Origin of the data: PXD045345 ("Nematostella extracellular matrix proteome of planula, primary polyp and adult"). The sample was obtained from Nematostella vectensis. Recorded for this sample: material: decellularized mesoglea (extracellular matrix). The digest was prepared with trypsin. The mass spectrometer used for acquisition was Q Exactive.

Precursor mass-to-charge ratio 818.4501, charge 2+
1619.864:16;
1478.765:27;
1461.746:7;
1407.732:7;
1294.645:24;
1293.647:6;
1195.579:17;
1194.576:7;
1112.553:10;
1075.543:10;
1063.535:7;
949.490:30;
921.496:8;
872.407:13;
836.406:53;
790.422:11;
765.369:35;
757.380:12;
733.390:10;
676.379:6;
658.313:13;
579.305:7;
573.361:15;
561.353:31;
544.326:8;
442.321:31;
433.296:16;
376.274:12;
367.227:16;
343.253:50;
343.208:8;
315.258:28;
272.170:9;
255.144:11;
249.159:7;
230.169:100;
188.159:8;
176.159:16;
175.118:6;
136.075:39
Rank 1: [TMT6plex]-IVMC[Carbamidomethyl]LNDQGK[TMT6plex] (99%)
Monoisotopic mass: 1634.8890 Da | Precursor error: -2.0 ppm | Intensity explained: 47% | Bond coverage: 9 of 9 | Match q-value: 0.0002
Marked peaks: 376.274 = y1, 433.296 = y2, 561.353 = y3, 676.379 = y4, 790.422 = y5, 1063.535 = y7, 1194.576 = y8, 1293.647 = y9, 343.253 = b1, 442.321 = b2, 573.361 = b3, 733.390 = b4, 1075.543 = b7, 544.326 = y3-17, 315.258 = a1, 230.169 = tag ion